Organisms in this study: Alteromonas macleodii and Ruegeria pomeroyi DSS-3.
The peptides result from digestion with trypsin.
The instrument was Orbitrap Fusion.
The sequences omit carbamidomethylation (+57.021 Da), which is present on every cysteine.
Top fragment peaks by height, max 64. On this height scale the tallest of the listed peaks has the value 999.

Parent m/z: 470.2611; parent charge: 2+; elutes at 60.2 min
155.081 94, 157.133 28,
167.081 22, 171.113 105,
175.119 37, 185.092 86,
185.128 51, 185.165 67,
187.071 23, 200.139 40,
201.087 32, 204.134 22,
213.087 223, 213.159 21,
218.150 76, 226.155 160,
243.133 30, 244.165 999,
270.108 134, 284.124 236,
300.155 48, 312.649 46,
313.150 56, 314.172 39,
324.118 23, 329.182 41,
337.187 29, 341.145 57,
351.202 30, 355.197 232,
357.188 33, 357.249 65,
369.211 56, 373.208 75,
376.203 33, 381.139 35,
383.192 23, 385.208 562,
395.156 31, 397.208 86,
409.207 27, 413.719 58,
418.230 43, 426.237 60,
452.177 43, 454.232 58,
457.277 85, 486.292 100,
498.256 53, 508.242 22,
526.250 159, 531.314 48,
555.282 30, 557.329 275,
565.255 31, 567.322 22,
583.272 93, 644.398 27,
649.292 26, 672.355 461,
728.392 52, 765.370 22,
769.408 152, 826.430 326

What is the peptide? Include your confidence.
LGPDALEPK - confident

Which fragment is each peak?
- internal-GP, 155.08
- internal-AL-CO, 157.13
- b2, 171.11
- internal-PD-CO, 185.09
- internal-AL, 185.13
- internal-DA, 187.07
- internal-PD, 213.09
- y2-H2O, 226.16
- internal-LE, 243.13
- y2, 244.17
- internal-GPD, 270.11
- internal-PDA, 284.12
- internal-DAL, 300.16
- internal-ALE, 314.17
- internal-GPDA, 341.15
- y3-H2O, 355.20
- y3, 373.21
- y7-H2O++, 376.20
- b4, 383.19
- y7++, 385.21
- internal-PDAL, 397.21
- y8++, 413.72
- a5, 426.24
- b5, 454.23
- y4, 486.29
- internal-PDALE, 526.25
- y5, 557.33
- y6, 672.36
- y7, 769.41
- y8, 826.43

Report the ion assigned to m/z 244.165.
Peak m/z 244.165 -> y2: the last 2 residues (PK), charge 1+.

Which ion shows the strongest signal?
m/z 244.165 corresponds to y2, i.e. the last 2 residues (PK), charge 1+.

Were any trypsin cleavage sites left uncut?
Count: 0.